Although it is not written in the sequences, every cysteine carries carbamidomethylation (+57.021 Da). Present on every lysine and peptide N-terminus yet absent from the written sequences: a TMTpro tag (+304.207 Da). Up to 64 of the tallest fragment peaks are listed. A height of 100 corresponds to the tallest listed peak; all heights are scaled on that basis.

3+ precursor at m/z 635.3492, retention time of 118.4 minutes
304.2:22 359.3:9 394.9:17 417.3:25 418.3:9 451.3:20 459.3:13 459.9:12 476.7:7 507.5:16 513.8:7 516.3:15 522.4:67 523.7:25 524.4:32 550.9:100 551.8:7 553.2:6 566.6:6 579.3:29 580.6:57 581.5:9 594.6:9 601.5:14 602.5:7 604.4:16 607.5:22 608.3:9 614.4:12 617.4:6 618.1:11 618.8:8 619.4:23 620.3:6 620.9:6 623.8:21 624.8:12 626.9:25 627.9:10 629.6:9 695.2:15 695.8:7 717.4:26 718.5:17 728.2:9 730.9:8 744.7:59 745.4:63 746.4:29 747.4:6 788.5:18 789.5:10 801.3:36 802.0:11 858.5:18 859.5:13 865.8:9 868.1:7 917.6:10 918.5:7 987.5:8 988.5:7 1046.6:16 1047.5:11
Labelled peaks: y2 304.2 | y3 417.3 | y4 516.3 | y6 745.4 | y7 858.5 | y8 987.5 | y10^2 594.6 | b3 604.4 | b4 717.4 | b5 788.5 | b6 917.6 | b7 1046.6 | b8^2 580.6 | b10^2 695.2 | b11^2 744.7 | b12^2 801.3 | b13^2 865.8 | parent-H2O^3 629.6 | y3 isotope 418.3 | y6 isotope 746.4 | b5 isotope 789.5 | b6 isotope 918.5 | b7 isotope 1047.5
Sequence: EGLLAEEINDVLER (confident)
Mods: only the fixed ones
Theoretical neutral mass: 1903.0223 Da
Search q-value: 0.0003
Protein: Utrophin (Utrn, G3V7L1)
Residues: 762-775
Organism: Rattus norvegicus
Order not fixed by the main ion series: E1-L3, N9-D10

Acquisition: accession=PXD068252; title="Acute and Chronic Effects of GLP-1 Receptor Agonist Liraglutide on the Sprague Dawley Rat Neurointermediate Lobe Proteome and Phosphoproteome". Organism: Rattus norvegicus. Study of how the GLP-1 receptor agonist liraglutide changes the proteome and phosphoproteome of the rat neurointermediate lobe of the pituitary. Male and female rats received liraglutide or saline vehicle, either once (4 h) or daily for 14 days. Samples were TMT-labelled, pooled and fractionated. Experimental condition: material: neurointermediate lobe of pituitary; strain: Sprague Dawley; fraction: 12. The proteins were cleaved with trypsin. The instrument in this experiment was Orbitrap Fusion Lumos; ions were fragmented by CID. Fragment tolerance: 0.5 m/z.